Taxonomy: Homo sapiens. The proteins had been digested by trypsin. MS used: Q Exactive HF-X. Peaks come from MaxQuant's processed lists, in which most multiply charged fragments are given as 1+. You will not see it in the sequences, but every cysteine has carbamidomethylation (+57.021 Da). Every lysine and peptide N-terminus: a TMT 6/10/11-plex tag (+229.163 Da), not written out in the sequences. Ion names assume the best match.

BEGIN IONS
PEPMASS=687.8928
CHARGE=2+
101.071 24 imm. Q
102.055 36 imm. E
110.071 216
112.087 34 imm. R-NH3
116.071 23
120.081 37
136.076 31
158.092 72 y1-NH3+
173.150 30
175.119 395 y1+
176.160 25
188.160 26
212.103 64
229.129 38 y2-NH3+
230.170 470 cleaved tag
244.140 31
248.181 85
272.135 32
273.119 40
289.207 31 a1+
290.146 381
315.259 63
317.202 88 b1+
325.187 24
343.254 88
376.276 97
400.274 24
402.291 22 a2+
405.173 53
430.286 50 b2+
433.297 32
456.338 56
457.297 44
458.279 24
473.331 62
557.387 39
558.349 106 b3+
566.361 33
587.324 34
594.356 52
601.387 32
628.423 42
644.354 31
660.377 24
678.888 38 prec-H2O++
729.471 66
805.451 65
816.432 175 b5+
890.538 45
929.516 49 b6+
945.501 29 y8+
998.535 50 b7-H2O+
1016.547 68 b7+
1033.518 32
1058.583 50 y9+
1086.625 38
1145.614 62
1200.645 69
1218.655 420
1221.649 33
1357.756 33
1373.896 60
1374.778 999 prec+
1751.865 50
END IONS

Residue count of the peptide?
It contains 10 residues.

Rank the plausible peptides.
SLQEELSLAR (confident, 99%)

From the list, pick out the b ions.
b1, b2, b3, b5, b6 and b7.

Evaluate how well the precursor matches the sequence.
Theoretical m/z 687.8931; mass error -0.5 ppm.

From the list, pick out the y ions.
y1, y8 and y9.